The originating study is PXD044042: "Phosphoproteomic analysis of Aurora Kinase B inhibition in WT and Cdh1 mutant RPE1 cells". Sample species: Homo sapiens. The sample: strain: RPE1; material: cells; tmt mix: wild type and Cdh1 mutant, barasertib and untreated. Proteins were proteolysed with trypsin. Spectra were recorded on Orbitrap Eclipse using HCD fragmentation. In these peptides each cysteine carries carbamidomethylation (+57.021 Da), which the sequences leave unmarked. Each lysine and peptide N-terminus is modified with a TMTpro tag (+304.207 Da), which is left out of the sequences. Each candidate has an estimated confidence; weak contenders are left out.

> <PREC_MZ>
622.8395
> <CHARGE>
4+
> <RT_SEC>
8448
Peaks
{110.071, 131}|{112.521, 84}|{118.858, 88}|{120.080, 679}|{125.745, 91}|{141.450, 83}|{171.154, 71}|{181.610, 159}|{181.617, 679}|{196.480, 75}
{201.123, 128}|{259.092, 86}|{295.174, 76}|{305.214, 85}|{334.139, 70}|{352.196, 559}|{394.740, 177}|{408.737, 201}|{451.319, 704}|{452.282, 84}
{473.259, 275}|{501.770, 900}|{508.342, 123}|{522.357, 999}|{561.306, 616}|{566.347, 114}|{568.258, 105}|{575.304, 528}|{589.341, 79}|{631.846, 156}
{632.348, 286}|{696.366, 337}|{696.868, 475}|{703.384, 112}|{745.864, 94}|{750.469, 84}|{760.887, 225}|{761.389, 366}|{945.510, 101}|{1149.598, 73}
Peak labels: 451.32 is y1 +K, 522.36 is y2 +A, 750.47 is y4 +DI, 452.28 is b1 +F, 589.34 is b2 +H, 295.17 is b2++, 703.38 is b3 +N, 352.20 is b3++, 408.74 is b4++ +L, 945.51 is b5 +E, 473.26 is b5++, 501.77 is b6++ +G, 1149.60 is b7 +F, 575.30 is b7++, 631.85 is b8++ +L, 696.37 is b9++ +E, 760.89 is b10++ +E, 259.09 is EE internal, 334.14 is EGF internal, 110.07 is immonium H, 120.08 is immonium F, 305.21 is intact tag, 696.87 is b9++ 13C, 761.39 is b10++ 13C
Rank 1: FHNLEGFLEEFADIAK
Probability: 0.99
Mods: only the fixed ones | Precursor error: -0.2 ppm | Explained intensity: 71% | Protein match: Chromodomain-helicase-DNA-binding protein 4 (CHD4, Q14839) | Species: Homo sapiens | Precursor neutral mass: 2487.329 Da